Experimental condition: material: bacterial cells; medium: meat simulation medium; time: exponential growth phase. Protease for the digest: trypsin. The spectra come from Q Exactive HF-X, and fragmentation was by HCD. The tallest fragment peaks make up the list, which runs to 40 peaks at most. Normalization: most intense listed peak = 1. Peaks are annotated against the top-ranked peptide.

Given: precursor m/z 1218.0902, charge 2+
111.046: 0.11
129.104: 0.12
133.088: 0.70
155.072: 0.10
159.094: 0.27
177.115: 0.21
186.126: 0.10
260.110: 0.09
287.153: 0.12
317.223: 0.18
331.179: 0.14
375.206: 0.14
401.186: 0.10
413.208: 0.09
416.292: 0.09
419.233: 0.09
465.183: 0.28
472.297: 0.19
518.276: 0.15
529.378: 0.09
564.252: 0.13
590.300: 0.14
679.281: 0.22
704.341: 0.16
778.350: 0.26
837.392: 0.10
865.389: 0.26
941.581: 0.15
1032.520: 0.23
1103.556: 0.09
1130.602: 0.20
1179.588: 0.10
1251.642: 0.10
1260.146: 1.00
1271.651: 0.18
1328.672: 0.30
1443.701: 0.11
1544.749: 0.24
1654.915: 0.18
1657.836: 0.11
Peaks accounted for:
  159.094 Imm-W
  401.186 int. WVD
  465.183 b_3
  518.276 y_4
  564.252 b_4
  679.281 b_5
  704.341 y_6
  778.350 b_6
  1032.520 y_10
  1103.556 y_11
  1271.651 y_13
  1328.672 y_14
  1443.701 y_15
  1544.749 y_16
  1657.836 y_17
Candidate: DYWVDVITDGPAAGATVADTQNR
Assignment confidence: confident
Other contenders: none found
Modified residues: none
Formula: C105H159N29O38
Precursor mass error: +10.6 ppm
Bonds covered: 12 of 22
Neutral mass: 2434.166 Da
Order taken from the database: D1-W3, P11-A12, G14-V17, A18-D19, T20-R23